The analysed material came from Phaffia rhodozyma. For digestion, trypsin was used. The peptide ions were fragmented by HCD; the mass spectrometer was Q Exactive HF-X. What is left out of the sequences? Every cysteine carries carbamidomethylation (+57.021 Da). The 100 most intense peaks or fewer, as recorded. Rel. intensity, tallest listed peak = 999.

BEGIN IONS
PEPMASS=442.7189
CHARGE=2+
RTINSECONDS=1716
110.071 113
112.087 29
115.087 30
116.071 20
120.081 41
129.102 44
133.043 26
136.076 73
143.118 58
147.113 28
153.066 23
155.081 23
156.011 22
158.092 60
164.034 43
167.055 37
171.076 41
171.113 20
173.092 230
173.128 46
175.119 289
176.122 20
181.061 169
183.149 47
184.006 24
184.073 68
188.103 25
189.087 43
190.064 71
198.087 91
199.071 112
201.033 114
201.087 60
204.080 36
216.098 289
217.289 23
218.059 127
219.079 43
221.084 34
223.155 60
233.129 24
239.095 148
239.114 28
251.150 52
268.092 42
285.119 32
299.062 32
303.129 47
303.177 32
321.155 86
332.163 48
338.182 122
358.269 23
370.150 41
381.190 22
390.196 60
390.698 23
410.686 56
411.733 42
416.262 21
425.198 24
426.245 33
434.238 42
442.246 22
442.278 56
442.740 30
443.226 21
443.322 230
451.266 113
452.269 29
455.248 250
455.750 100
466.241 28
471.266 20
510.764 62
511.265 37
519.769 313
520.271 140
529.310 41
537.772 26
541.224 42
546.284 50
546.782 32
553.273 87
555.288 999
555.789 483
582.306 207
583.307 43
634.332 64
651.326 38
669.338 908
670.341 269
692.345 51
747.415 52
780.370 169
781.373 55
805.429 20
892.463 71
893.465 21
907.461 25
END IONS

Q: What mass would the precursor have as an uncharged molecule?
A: The m/z less the proton mass (1.00728), all multiplied by 2, is 883.423 Da.

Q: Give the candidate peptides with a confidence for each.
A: SQSMLYR (confidence 99%)

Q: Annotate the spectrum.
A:
| m/z | ion |
|---|---|
| 112.087 | Imm-R-17 |
| 136.076 | Imm-Y |
| 158.092 | y1-17 |
| 175.119 | y1 |
| 176.122 | y1 isotope |
| 188.103 | a2 |
| 198.087 | b2-18 |
| 199.071 | b2-17 |
| 216.098 | b2 |
| 285.119 | b3-18 |
| 303.129 | b3 |
| 321.155 | y2-17 |
| 332.163 | SML internal |
| 338.182 | y2 |
| 390.196 | y6-18^2 |
| 390.698 | y6-18^2 isotope |
| 434.238 | y3-17 |
| 451.266 | y3 |
| 452.269 | y3 isotope |
| 582.306 | y4 |
| 583.307 | y4 isotope |
| 651.326 | y5-18 |
| 669.338 | y5 |
| 670.341 | y5 isotope |
| 780.370 | y6-17 |
| 781.373 | y6-17 isotope |

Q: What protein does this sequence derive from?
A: mRNA splicing factor (A0A0F7SEK6), residues 8 to 14.

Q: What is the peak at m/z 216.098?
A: mz=216.098; ion=b2; description=the first 2 residues (SQ), charge 1+

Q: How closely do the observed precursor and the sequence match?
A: The error is +1.2 ppm relative to the theoretical m/z of 442.7184.